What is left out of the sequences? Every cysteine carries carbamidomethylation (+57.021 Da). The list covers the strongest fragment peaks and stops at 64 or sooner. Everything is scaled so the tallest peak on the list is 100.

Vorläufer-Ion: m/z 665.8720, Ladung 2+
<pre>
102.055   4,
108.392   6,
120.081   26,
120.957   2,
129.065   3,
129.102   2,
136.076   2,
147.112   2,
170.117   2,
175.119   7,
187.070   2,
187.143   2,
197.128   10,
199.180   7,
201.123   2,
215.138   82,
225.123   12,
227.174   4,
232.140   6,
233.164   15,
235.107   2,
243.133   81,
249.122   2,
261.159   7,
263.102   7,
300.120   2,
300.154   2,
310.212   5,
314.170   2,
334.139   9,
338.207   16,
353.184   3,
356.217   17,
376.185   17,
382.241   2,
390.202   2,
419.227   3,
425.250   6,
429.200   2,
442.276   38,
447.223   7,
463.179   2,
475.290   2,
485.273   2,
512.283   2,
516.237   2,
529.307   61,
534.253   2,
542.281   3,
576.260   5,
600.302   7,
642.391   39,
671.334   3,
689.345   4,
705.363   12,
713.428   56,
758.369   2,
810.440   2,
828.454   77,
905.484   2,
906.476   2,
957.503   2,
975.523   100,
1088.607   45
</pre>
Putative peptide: EIIFDALSPLGR [near certain, 99%]
Modified residues: none
Calculated monoisotopic mass: 1329.7293 Da
Precursor mass error: +0.1 ppm
Explained intensity: 90%
Source protein: Aminotransferase class I/classII large domain-containing protein (AXG93_1508s1070, A0A176WCJ0)
Residues: 355-366
Neutral mass: 1329.729 Da
Assignments: y1 175.12, y2 232.14, y4 442.28, y5 529.31, y6 642.39, y7 713.43, y8 828.45, y9 975.52, y10 1088.61, b2 243.13, b3 356.22, b6 689.35, y4-NH3 425.25, y5-NH3 512.28, y8-H2O 810.44, y9-H2O 957.50, b2-H2O 225.12, b3-H2O 338.21, b4-H2O 485.27, b5-H2O 600.30, b6-H2O 671.33, a1 102.06, a2 215.14, DA internal 187.07, II-CO internal 199.18, LS internal 201.12, II internal 227.17, IF-CO internal 233.16, FD-CO internal 235.11, IF internal 261.16, FD internal 263.10, DAL internal 300.15, FDA internal 334.14, IFD internal 376.19, IFDA internal 447.22, immonium F 120.08

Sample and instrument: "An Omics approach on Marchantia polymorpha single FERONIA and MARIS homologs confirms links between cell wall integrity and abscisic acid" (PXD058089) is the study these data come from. The sample is from Marchantia polymorpha. The peptides result from digestion with trypsin. Measured on Q Exactive Plus (HCD).